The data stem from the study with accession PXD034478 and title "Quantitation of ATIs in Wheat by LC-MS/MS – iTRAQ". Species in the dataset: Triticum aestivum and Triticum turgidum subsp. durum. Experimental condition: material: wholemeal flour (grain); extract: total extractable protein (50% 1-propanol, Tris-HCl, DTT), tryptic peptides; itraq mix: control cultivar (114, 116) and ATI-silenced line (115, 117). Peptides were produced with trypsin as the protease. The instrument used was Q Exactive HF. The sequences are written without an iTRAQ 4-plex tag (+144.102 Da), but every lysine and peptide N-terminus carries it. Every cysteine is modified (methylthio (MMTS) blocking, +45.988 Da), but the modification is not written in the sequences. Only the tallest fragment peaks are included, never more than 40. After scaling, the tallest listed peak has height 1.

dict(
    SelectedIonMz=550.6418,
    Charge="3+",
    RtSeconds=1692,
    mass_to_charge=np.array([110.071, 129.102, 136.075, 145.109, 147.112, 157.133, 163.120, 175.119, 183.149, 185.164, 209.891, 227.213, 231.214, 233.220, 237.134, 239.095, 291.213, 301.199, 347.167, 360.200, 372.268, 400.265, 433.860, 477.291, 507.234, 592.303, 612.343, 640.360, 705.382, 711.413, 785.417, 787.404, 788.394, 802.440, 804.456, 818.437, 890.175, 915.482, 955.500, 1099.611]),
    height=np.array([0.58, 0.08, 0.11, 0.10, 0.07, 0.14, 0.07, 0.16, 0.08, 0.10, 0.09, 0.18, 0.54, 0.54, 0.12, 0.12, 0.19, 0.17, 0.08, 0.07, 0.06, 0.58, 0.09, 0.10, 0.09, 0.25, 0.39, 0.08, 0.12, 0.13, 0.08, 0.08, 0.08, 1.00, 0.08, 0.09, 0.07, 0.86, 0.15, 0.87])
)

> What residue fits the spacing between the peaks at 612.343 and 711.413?
Here the gap is 99.070, a match for valine (V) with its residue mass of 99.068.

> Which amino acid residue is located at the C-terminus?
Arginine, symbol R.

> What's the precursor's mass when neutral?
From (m/z − 1.00728) × 3 we get 1648.904 Da.

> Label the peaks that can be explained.
y1 +R at 175.119 | y6 at 592.303 | y7 +L at 705.382 | y8 +P at 802.440 | b2 +GV at 301.199 | b3 +V at 400.265 | b5 +PD at 612.343 | b6 +V at 711.413 | y8-NH3 at 785.417 | a3 at 372.268 | imm(H) at 110.071 | cleaved tag at 145.109

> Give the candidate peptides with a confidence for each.
  GVVPDVHPLSSTAAR (99%)

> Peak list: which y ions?
y1, y6, y7 and y8.

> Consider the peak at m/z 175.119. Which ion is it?
At m/z 175.119: y1, corresponding to the last residue (R), charge 1+.

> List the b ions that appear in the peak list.
b2, b3, b5 and b6.